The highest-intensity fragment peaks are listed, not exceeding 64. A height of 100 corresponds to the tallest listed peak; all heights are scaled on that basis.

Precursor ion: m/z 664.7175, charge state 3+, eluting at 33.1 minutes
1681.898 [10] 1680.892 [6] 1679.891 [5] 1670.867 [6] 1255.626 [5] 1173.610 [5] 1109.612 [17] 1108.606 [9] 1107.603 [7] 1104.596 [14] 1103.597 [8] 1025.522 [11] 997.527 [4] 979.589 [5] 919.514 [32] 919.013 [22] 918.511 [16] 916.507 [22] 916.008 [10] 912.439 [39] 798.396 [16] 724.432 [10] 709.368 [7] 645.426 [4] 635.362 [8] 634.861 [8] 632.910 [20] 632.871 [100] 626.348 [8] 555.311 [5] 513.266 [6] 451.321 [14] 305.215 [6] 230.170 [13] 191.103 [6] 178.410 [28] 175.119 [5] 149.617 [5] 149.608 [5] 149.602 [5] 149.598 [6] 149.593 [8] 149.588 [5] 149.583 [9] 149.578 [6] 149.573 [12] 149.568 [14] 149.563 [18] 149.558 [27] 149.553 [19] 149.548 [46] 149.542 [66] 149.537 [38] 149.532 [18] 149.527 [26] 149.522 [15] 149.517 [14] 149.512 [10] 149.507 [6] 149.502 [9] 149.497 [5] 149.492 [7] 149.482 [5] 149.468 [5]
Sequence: (tmtpro)-K(tmtpro)WTEDSWK(tmtpro) [highly likely, 90%]
Mods: a TMTpro tag on the N-terminus, a TMTpro tag on K1 and a TMTpro tag on K8; Theoretical neutral mass: 1991.1298 Da; Bond coverage: 3 of 7; Protein: Poly(A)-specific ribonuclease PARN (PARN, O95453); Protein positions: 525-532; Residues the ladder does not order: W2-D5, S6-W7
Annotation: 305.215 is whole tag, 451.321 is y1, 626.348 is b5-NH3 2+, 634.861 is b5 2+, 635.362 is b5 2+ M+1, 724.432 is y3, 1255.626 is y7

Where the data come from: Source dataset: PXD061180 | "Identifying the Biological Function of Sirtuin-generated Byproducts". The sample was sourced from Homo sapiens. Recorded for this sample: strain: HCT116; material: cell lysate; extract: soluble fraction after 48-58 °C heat gradient; multiplexed treatments: water control, O-acetyl-ADP-ribose, ADP-ribose, nicotinamide, NAD, AMP (1 mM each). Protease used: trypsin. Spectra were recorded on Orbitrap Fusion Lumos using HCD fragmentation.